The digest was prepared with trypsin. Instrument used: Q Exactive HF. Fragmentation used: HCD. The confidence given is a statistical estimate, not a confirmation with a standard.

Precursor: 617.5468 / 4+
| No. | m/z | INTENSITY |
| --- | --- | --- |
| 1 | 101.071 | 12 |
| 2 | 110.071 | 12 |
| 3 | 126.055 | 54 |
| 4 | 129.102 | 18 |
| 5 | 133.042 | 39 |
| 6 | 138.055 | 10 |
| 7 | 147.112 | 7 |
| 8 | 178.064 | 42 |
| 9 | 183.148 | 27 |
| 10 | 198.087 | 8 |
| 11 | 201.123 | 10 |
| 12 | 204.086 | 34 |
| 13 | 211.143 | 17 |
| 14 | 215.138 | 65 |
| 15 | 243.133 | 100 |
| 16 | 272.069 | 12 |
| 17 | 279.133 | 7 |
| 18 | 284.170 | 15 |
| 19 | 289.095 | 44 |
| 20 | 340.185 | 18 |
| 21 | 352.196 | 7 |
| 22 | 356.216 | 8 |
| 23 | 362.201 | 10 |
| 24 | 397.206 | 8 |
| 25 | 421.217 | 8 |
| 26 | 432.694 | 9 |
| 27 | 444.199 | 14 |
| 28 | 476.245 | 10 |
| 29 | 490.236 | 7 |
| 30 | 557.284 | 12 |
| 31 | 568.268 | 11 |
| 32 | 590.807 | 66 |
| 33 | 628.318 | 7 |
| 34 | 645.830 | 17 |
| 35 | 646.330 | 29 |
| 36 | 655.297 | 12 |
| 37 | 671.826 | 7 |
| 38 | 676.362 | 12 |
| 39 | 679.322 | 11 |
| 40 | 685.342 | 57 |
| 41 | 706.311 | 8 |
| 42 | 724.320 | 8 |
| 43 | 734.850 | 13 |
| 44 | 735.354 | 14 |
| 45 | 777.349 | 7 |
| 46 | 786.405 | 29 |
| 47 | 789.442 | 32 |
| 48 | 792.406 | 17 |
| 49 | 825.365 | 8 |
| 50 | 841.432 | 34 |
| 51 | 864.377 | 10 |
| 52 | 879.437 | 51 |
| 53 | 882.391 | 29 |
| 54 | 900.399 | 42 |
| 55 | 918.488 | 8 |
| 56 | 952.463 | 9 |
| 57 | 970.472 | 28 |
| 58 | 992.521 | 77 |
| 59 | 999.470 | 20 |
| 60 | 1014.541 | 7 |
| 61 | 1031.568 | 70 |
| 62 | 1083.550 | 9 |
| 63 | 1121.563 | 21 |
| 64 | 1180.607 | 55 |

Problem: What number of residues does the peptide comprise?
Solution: Length: 23 residues.

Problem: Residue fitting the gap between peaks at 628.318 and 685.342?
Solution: The peaks are 57.024 apart, matching glycine (G) with residue mass 57.021.

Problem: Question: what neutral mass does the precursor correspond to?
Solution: Evaluating 4 × (m/z − 1.00728) gives 2466.158 Da.

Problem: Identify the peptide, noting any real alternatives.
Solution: ITHSESSTGVC(+57.02)QPLEGVGALC(+57.02)HK (0.99)

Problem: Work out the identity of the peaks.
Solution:
* 101.071 = Imm-Q
* 110.071 = Imm-H
* 129.102 = y(1)-H2O
* 133.042 = Imm-C(cam)
* 147.112 = y(1)
* 183.148 = int(PL-CO)
* 211.143 = int(PL)
* 215.138 = b(2)
* 243.133 = int(LE)
* 284.170 = y(2)
* 289.095 = int(C(+57.02)Q)
* 340.185 = int(PLE)
* 352.196 = b(3)
* 397.206 = int(PLEG)
* 421.217 = y(8)²⁺
* 444.199 = y(3)
* 490.236 = y(13)³⁺
* 557.284 = y(4)
* 568.268 = b(5)
* 590.807 = y(11)²⁺
* 628.318 = y(5)
* 645.830 = y(12)-H2O²⁺
* 655.297 = b(6)
* 685.342 = y(6)
* 724.320 = b(7)-H2O
* 734.850 = y(13)²⁺
* 735.354 = y(13)²⁺ isotope
* 825.365 = b(8)-H2O
* 841.432 = y(8)
* 882.391 = b(9)-H2O
* 900.399 = b(9)
* 952.463 = y(9)-H2O
* 970.472 = y(9)
* 999.470 = b(10)
* 1083.550 = y(10)
* 1180.607 = y(11)

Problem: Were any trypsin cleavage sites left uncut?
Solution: No.

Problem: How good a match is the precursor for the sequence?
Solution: The theoretical value, m/z 617.5481, yields a relative error of -2.0 ppm.

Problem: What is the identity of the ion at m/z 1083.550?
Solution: m/z 1083.550 is y(10): the last 10 residues (LEGVGALCHK), charge 1+.